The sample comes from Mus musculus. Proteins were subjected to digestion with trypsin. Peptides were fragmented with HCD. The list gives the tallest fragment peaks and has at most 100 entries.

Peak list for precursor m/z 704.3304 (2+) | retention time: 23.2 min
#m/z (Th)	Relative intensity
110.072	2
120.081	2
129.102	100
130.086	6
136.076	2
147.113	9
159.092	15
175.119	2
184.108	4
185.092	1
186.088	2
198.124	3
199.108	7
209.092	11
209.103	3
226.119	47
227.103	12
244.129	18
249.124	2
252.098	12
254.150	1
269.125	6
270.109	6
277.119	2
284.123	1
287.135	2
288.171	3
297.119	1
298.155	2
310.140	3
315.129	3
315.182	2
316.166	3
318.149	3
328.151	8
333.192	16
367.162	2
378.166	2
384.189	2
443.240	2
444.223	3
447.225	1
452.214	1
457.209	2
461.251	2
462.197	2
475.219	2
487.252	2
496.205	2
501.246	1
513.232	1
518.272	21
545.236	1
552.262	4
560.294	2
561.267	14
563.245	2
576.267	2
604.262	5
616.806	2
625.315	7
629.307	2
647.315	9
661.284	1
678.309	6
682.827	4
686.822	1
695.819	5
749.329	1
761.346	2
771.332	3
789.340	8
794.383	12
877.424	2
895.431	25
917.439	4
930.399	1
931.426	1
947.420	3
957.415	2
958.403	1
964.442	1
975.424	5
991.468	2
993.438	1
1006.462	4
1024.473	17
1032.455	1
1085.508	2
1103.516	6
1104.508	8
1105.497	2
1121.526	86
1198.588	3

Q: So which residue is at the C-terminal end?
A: K, that is, lysine.

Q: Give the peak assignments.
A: 129.102 (y1-H2O) | 1121.526 (y9) | 895.431 (y7) | 518.272 (y4) | 1024.473 (y8) | 333.192 (y2) | 159.092 (W immonium) | 561.267 (y9++) | 794.383 (y6) | 227.103 (internal PE) | 209.092 (internal PE-H2O) | 647.315 (y5) | 147.113 (y1) | 328.151 (internal PET) | 1104.508 (y9-NH3) | 199.108 (internal PE-CO) | 625.315 (y10++) | 1103.516 (y9-H2O) | 269.125 (b2-H2O) | 270.109 (b2-NH3) | 130.086 (y1-NH3) | 604.262 (internal PETFE) | 695.819 (prec-NH3++) | 552.262 (y9-H2O++) | 1006.462 (y8-H2O) | 310.140 (internal PET-H2O) | 316.166 (y2-NH3) | 315.129 (internal EGQ) | 444.223 (y3-NH3) | 475.219 (internal PETF) | 461.251 (y3) | 315.182 (y2-H2O) | 616.806 (y10-NH3++) | 277.119 (internal FE) | 443.240 (y3-H2O) | 629.307 (y5-H2O) | 761.346 (b6) | 496.205 (b4-NH3) | 186.088 (internal GQ) | 462.197 (internal FEGQ) | 287.135 (b2) | 378.166 (internal ETF) | 367.162 (b3-NH3) | 384.189 (b3) | 120.081 (F immonium) | 249.124 (internal TF) | 877.424 (y7-H2O) | 513.232 (b4) | 297.119 (internal EGQ-H2O) | 661.284 (internal PETFEG) | 501.246 (y4-NH3)

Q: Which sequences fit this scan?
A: [Carbamyl]-DKPETFEGQWK [90%]

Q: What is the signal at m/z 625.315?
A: The peak at m/z 625.315 is the ion y10++, which here means the last 10 residues (KPETFEGQWK), charge 2+.

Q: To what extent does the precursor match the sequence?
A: The m/z calculates to 704.3306, so the error is -0.3 ppm.

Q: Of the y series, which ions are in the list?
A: y1, y2, y3, y4, y5, y6, y7, y8, y9 and y10.